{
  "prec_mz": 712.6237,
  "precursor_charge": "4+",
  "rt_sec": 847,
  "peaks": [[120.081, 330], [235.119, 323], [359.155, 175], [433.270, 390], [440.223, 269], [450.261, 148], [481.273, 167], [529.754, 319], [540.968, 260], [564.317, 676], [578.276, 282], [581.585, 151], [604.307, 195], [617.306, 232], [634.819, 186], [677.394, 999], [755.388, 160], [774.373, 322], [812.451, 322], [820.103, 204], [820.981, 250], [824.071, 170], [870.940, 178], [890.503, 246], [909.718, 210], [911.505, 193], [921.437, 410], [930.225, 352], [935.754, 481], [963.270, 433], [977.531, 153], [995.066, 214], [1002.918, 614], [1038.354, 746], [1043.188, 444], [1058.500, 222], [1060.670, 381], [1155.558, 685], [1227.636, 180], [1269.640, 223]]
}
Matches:
- [+304.2071]-QMLVNAFTEQILPHFSTEGPQR (confidence 90%)
Molecular formula: C121[13C]7H200N32[15N]2O37S
Mass error: -1.9 ppm
Explained intensity: 46%
Backbone bonds with an ion: 10 of 21
Protein match: Quinone oxidoreductase PIG3 (TP53I3, Q53FA7)
Taxon: Homo sapiens
Precursor neutral mass: 2846.466 Da
Order not shown by the fragments: V4-N5, A6-E9, Q10-I11, S16-R22
Identified fragments:
120.08 immonium F
235.12 int. PH
359.16 int. TEQ
433.27 b1
440.22 y4-NH3
529.75 y9++
564.32 b2
578.28 y10++
634.82 y11++
677.39 b3
755.39 y13++
774.37 y7
890.50 b5
921.44 y8
1058.50 y9
1155.56 y10

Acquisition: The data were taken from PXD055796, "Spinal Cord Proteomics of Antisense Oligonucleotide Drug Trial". The material is from Homo sapiens. Experimental condition: run type: fraction series; material: spinal cord tissue; extract: high-pH reversed-phase peptide fraction; fraction: 24. Proteins were cut into peptides with trypsin. The instrument in this experiment was Orbitrap Astral; ions were fragmented by HCD.